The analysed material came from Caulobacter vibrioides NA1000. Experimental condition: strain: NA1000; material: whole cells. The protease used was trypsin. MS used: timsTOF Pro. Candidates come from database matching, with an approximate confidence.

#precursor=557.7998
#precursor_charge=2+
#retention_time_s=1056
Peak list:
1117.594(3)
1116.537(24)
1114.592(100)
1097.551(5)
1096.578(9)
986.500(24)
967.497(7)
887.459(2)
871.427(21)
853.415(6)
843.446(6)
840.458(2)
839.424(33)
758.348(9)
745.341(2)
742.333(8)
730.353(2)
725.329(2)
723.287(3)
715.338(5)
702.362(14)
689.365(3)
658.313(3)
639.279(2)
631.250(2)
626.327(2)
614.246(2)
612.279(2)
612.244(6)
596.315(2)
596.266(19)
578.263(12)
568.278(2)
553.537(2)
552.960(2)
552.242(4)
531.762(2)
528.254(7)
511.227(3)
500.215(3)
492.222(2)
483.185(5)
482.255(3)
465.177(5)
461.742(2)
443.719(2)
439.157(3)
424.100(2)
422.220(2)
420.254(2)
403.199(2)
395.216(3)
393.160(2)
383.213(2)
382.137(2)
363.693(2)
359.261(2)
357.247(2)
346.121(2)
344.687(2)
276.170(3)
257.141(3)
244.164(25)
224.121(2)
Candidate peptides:
1. KFHDETLPK (99%)
Molecular formula: C51H79N13O15
Calculated mass: 1113.5819 Da
Intensity explained: 59%
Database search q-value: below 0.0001
Taxon: Caulobacter vibrioides
Precursor neutral mass: 1113.585 Da
Identified fragments: 244.164: y2 | 276.170: b2 | 346.121: DET internal | 357.247: y3 | 382.137: HDE internal | 395.216: b3-H2O | 483.185: HDET internal | 511.227: b4-NH3 | 528.254: b4 | 639.279: b5-H2O | 702.362: y6 | 730.353: a6 | 758.348: b6 | 839.424: y7 | 853.415: b7-H2O | 871.427: b7 | 986.500: y8 | 1114.592: precursor